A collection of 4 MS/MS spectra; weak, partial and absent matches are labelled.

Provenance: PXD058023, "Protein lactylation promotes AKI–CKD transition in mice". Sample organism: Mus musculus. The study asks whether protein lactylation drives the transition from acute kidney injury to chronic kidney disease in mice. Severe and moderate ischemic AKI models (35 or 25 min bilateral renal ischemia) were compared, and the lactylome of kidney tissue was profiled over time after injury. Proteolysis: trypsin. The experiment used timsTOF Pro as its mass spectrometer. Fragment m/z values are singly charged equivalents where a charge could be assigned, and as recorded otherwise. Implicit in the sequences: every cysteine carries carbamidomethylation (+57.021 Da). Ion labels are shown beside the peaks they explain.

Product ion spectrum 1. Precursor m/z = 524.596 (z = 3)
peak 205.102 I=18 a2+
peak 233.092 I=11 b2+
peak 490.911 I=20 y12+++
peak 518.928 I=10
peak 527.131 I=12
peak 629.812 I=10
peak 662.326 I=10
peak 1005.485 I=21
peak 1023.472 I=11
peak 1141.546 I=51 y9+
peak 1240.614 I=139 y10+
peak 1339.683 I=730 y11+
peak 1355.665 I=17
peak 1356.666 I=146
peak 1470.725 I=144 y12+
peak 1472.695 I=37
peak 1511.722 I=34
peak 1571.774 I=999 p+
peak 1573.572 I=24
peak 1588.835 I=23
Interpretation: TMVVHEK[Lactyl]QDDLGK 30% / TMVVHEKQDDLGK[Lactyl] 10%
Localization is not certain.

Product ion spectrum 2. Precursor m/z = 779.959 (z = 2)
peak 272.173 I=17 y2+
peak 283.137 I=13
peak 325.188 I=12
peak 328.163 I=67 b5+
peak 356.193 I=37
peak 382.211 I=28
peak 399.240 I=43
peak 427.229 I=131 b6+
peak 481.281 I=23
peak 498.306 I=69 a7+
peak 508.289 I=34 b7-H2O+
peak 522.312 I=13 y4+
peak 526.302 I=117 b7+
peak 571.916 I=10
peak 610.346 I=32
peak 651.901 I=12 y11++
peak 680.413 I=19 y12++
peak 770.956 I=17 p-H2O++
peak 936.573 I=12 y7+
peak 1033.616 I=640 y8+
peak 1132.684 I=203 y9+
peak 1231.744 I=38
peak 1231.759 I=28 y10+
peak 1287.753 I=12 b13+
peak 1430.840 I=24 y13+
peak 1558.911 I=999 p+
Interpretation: AGAGAVVPK[hydroxyisobutyryl]LSHLPR 85%

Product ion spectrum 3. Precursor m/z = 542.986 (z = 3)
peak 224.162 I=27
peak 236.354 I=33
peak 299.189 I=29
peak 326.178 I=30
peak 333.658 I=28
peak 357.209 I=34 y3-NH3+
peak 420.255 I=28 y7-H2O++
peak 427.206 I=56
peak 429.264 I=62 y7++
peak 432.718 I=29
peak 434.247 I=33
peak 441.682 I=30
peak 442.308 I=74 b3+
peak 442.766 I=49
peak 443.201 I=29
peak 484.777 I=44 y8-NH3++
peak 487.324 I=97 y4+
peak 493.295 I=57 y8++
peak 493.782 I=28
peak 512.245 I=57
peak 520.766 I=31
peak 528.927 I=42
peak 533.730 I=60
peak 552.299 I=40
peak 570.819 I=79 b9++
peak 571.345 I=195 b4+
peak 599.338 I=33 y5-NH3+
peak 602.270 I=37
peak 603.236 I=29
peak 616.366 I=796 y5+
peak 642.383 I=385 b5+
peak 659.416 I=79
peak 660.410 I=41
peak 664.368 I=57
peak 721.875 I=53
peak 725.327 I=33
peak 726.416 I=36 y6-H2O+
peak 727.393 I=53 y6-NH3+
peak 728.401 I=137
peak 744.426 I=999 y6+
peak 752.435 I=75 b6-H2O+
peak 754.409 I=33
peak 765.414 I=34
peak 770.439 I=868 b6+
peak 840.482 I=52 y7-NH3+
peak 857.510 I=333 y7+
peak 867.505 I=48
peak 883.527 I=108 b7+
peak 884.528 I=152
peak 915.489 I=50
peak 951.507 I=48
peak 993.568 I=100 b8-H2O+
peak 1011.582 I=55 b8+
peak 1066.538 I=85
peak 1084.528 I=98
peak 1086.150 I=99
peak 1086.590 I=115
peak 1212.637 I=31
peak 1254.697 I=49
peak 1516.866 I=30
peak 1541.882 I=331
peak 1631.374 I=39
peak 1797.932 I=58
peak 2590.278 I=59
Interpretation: KK[hydroxyisobutyryl]VEAQLQELQVK 55% / K[hydroxyisobutyryl]KVEAQLQELQVK 35%
Localization is not certain.

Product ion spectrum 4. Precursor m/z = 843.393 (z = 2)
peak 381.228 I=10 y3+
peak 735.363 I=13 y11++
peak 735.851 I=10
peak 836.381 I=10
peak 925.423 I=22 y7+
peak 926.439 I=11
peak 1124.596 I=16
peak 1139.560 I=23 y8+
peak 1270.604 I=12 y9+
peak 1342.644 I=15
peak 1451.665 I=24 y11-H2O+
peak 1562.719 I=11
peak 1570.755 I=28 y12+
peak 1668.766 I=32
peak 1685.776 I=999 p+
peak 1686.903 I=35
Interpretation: DTQAMK[hydroxyisobutyryl]EMHFHPK 40%